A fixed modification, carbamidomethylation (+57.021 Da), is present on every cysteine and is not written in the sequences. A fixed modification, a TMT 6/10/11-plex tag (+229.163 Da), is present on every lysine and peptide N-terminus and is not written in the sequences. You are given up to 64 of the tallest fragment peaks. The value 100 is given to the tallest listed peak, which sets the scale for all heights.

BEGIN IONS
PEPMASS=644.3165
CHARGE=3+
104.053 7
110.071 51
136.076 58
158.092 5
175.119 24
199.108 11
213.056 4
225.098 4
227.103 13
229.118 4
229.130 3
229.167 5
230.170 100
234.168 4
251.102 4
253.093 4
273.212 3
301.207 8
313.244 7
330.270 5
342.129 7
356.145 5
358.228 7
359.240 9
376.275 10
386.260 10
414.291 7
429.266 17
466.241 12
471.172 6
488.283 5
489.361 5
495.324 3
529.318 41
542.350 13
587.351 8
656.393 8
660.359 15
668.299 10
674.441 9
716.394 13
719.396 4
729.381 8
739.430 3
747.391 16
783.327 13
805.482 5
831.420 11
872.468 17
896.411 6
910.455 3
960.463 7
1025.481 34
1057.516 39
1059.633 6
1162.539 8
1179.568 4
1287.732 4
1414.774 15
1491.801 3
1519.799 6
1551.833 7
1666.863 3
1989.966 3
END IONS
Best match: QALNTDYLDSDYQR
Posterior probability: 0.99
Alternative assignments: n/a
Molecular formula: C80[13C]4H128N21[15N]O30
Theoretical neutral mass: 1929.9271 Da
Precursor mass error: +0.3 ppm
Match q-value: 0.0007
Species: Homo sapiens
Neutral mass: 1929.928 Da
Peak identities: 175.119 = y1 | 466.241 = y3 | 668.299 = y5 | 783.327 = y6 | 896.411 = y7 | 358.228 = b1 | 429.266 = b2 | 542.350 = b3 | 656.393 = b4 | 872.468 = b6 | 158.092 = y1-NH3 | 739.430 = b5-H2O | 136.076 = Imm-Y | 230.170 = whole tag

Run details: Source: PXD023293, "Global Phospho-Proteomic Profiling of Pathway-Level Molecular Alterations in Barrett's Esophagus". Derived from Homo sapiens. The protease here was trypsin. Note that the instrument was Q Exactive HF-X. Fragments with a clear isotope pattern were recalculated as singly charged ions.